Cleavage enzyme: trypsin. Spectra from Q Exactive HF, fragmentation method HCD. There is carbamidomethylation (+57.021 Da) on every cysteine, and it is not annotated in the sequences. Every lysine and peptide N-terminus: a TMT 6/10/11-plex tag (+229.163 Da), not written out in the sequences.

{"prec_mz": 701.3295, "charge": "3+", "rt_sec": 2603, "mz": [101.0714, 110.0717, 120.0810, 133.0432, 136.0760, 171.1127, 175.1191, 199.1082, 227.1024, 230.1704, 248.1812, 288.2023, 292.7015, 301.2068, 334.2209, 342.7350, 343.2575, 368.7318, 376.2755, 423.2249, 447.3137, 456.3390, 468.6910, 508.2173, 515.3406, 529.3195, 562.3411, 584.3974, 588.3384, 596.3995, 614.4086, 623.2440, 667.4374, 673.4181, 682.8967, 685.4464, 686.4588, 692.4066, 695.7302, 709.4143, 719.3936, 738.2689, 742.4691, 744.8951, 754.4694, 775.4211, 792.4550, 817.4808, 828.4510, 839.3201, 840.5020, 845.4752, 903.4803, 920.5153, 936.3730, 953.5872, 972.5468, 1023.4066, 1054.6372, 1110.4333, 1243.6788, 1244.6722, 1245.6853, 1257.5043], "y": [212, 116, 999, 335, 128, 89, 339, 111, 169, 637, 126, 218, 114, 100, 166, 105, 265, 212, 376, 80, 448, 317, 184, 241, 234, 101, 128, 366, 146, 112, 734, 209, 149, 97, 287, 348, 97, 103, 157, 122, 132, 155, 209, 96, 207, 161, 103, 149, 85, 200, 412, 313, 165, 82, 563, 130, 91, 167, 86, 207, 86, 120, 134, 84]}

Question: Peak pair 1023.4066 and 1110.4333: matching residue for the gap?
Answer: The difference is 87.0267, which corresponds to serine (S), residue mass 87.0320.

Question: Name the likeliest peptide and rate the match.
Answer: LLQTCFSSPTDDSMDR, probability 99%

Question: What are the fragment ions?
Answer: 101.0714: immonium Q, 120.0810: immonium F, 133.0432: immonium C(cam), 175.1191: y1, 230.1704: intact tag, 343.2575: b1, 456.3390: b2, 468.6910: y8^2, 508.2173: y4, 584.3974: b3, 623.2440: y5, 667.4374: b4-18, 685.4464: b4, 738.2689: y6, 817.4808: a5, 828.4510: b5-17, 839.3201: y7, 845.4752: b5, 936.3730: y8, 1023.4066: y9, 1110.4333: y10, 1257.5043: y11

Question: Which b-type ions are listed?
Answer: b1, b2, b3, b4 and b5.